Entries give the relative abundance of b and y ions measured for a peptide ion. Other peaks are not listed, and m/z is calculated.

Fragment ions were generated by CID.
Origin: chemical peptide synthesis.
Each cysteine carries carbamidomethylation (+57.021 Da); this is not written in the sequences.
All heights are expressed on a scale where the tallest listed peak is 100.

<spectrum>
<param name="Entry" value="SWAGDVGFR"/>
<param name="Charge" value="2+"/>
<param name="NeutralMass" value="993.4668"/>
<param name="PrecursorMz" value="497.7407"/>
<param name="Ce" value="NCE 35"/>
<MZ>907.442 820.362 721.363 673.294 650.326 616.273 593.304 517.204 478.277 454.225 402.177 379.209 361.185 345.156 325.666 322.187 297.156 274.119 175.119</MZ>
<y>1 1 100 2 37 7 4 4 9 3 3 15 1 13 1 3 1 53 1</y>
<ann>"y8+" "b8+" "y7+" "b7+" "y6+" "b6+" "y5+" "b5+" "y4+" "y8++" "b4+" "y3+" "y7++" "b3+" "y6++" "y2+" "y5++" "b2+" "y1+"</ann>
</spectrum>

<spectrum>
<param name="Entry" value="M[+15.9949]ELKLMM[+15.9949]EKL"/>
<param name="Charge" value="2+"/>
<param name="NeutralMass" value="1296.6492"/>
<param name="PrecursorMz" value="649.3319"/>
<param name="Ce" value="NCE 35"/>
<MZ>1166.562 1150.621 1038.467 1021.578 909.424 908.494 780.399 762.389 667.315 631.348 583.785 536.275 519.737 518.264 511.293 455.216 390.169 389.239 334.161 316.178 277.085 260.197</MZ>
<y>1 1 3 1 1 1 1 1 1 36 7 11 3 100 1 1 3 2 1 1 1 1</y>
<ann>"b9+" "y9+" "b8+" "y8+" "b7+" "y7+" "y6+" "b6+" "y5+" "b5+" "b9++" "y4+" "b8++" "b4+" "y8++" "b7++" "b3+" "y3+" "y5++" "b5++" "b2+" "y2+"</ann>
</spectrum>

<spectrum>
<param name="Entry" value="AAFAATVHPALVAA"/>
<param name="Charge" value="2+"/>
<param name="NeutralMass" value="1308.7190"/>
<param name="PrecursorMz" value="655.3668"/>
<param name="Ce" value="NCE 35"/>
<MZ>1238.689 1220.679 1167.652 1149.641 1050.573 1020.584 949.547 937.489 878.509 866.452 777.462 769.399 678.393 632.340 619.848 610.843 584.330 575.324 541.334 533.272 525.790 510.795 475.277 469.248 444.282 432.224 389.235 385.203 373.245 361.187 290.150 260.160</MZ>
<y>1 1 1 10 6 1 2 1 4 1 2 2 3 2 3 100 3 16 2 2 3 1 1 2 1 2 1 1 1 1 1 1</y>
<ann>"y13+" "b13+" "y12+" "b12+" "b11+" "y11+" "y10+" "b10+" "y9+" "b9+" "y8+" "b8+" "y7+" "b7+" "y13++" "b13++" "y12++" "b12++" "y6+" "b6+" "b11++" "y11++" "y10++" "b10++" "y5+" "b5+" "y8++" "b8++" "y4+" "b4+" "b3+" "y3+"</ann>
</spectrum>

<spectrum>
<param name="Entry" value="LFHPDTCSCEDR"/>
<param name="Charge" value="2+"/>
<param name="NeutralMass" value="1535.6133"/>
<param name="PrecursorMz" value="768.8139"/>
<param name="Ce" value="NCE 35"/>
<MZ>1362.509 1276.468 1247.482 1139.409 1118.439 1042.356 958.409 927.329 871.377 826.282 712.272 711.346 681.758 666.251 638.738 624.245 610.298 579.219 570.208 559.723 521.682 495.271 464.168 436.192 419.188 398.219 356.177 290.146 261.160</MZ>
<y>3 3 2 100 1 8 1 10 1 2 5 1 1 2 62 1 4 1 9 1 1 1 1 1 46 30 1 2 1</y>
<ann>"b11+" "y10+" "b10+" "y9+" "b9+" "y8+" "b8+" "y7+" "b7+" "y6+" "y11++" "b6+" "b11++" "y5+" "y10++" "b10++" "b5+" "y4+" "y9++" "b9++" "y8++" "b4+" "y7++" "b7++" "y3+" "b3+" "b6++" "y2+" "b2+"</ann>
</spectrum>

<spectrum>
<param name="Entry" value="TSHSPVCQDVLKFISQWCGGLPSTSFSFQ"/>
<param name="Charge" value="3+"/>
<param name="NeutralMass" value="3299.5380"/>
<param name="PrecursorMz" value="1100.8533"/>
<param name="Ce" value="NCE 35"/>
<MZ>1948.890 1827.906 1801.821 1699.847 1688.737 1612.815 1601.705 1556.736 1504.208 1499.731 1488.207 1473.647 1444.691 1396.165 1387.157 1352.663 1346.630 1293.117 1287.567 1266.615 1224.568 1202.586 1145.072 1127.537 1116.022 1111.484 1038.996 1013.494 1012.415 900.410 897.388 850.427 806.911 803.357 769.330 750.369 716.325 676.835 615.277 612.788 609.299 556.245 528.245 510.231 506.711 449.198 413.178 385.169 381.177 326.146</MZ>
<y>1 1 1 1 7 2 2 1 5 1 2 8 3 2 3 3 3 5 9 2 12 100 11 11 3 4 5 8 10 68 5 8 30 2 4 7 5 2 4 2 4 1 3 2 1 1 2 1 2 1</y>
<ann>"y17+" "b16+" "y16+" "b15+" "y15+" "b14+" "y14+" "y27++" "b27++" "b13+" "y26++" "y13+" "y25++" "y24++" "b25++" "b12+" "y23++" "b23++" "y12+" "y22++" "b11+" "y21++" "y20++" "y11+" "b19++" "b10+" "y18++" "y9+" "b9+" "y8+" "b8+" "b15++" "b14++" "y7+" "b7+" "b13++" "y6+" "b12++" "y5+" "b11++" "b6+" "b10++" "y4+" "b5+" "b9++" "b8++" "b4+" "b7++" "y3+" "b3+"</ann>
</spectrum>

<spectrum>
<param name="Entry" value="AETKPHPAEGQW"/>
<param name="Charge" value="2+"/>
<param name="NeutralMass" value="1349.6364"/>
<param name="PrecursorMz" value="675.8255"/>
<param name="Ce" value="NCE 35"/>
<MZ>1279.607 1150.564 1146.554 1049.516 1018.495 961.474 921.421 832.431 824.369 761.394 687.310 664.341 640.307 590.257 575.786 573.781 527.282 525.262 519.220 509.751 481.241 430.230 416.719 390.177 381.201 333.156 302.135 205.097 201.087</MZ>
<y>1 7 10 7 8 29 62 18 4 4 79 80 4 3 66 100 2 2 6 4 7 2 1 6 1 2 5 2 3</y>
<ann>"y11+" "y10+" "b11+" "y9+" "b10+" "b9+" "y8+" "b8+" "y7+" "b7+" "y6+" "b6+" "y11++" "y5+" "y10++" "b11++" "b5+" "y9++" "y4+" "b10++" "b9++" "b4+" "b8++" "y3+" "b7++" "y2+" "b3+" "y1+" "b2+"</ann>
</spectrum>

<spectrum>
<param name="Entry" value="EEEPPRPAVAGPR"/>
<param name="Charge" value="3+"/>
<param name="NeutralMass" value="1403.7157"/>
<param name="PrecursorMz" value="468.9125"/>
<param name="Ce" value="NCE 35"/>
<MZ>920.542 823.490 738.342 667.389 638.344 615.809 582.241 573.823 570.336 567.283 538.772 509.301 499.299 485.188 460.775 453.719 418.201 412.248 400.230 388.135 334.198 329.193 272.172 259.092 250.153 200.619 175.119 136.589</MZ>
<y>1 1 1 5 1 1 1 11 1 1 1 100 4 1 27 1 1 8 12 1 7 10 1 1 2 3 1 1</y>
<ann>"y9+" "y8+" "b6+" "y7+" "y12++" "b12++" "b5+" "y11++" "y6+" "b11++" "b10++" "y10++" "y5+" "b4+" "y9++" "b8++" "b7++" "y8++" "y4+" "b3+" "y7++" "y3+" "y2+" "b2+" "y5++" "y4++" "y1+" "y2++"</ann>
</spectrum>

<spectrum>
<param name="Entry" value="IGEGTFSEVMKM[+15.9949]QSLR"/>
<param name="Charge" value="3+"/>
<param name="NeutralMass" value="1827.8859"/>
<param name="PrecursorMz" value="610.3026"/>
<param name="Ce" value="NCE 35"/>
<MZ>1179.571 1137.575 1051.476 1008.533 920.436 909.464 858.408 829.897 827.894 821.368 778.424 771.352 765.376 736.865 727.836 686.342 663.807 650.329 612.807 605.293 590.289 569.291 504.770 503.294 458.225 455.236 389.716 375.235 357.177 300.155 288.203 252.150 175.119 171.113</MZ>
<y>1 1 1 3 1 1 100 58 4 7 3 1 45 8 3 18 1 2 1 1 3 4 5 3 1 3 2 1 1 3 1 1 1 1</y>
<ann>"b11+" "y9+" "b10+" "y8+" "b9+" "y7+" "y15++" "y14++" "b15++" "b8+" "y6+" "b14++" "y13++" "y12++" "b13++" "y11++" "b12++" "y5+" "y10++" "b6+" "b11++" "y9++" "y8++" "y4+" "b5+" "y7++" "y6++" "y3+" "b4+" "b3+" "y2+" "y4++" "y1+" "b2+"</ann>
</spectrum>